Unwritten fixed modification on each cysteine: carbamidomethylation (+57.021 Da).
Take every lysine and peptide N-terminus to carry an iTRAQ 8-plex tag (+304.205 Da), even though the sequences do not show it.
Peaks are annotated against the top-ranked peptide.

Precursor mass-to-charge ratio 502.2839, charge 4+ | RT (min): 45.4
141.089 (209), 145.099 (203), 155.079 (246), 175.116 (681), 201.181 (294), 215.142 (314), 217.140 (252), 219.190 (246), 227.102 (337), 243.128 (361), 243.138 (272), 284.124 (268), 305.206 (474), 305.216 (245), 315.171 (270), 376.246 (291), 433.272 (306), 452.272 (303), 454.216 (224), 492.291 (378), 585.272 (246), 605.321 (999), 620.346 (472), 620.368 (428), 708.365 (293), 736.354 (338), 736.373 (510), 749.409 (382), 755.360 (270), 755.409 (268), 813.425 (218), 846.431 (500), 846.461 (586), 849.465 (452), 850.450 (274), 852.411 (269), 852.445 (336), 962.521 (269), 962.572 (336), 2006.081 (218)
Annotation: 175.116 y1, 492.291 y4, 620.346 y6, 749.409 y7, 846.461 y8, 433.272 b1, 605.321 b3, 736.354 b4, 962.521 b6, 708.365 a4, 284.124 int(PEG)
Candidate: QGDMLLVVPEGAFAVR (very high, 99%)
Modified residues: only the fixed ones
Calculated mass: 2005.0973 Da
Mass error: +4.6 ppm
Share of listed intensity explained: 36%
Bonds covered: 9 of 15
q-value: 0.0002
Order not shown by the fragments: G2-D3, G11-A12, F13-V15

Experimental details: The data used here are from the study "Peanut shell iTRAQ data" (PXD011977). This one is from Arachis hypogaea. The sample: run type: fraction series; material: shell; extract: high-pH reversed-phase peptide fraction; itraq channels: mixed treatment conditions. The protease here was trypsin. MS used: TripleTOF 5600.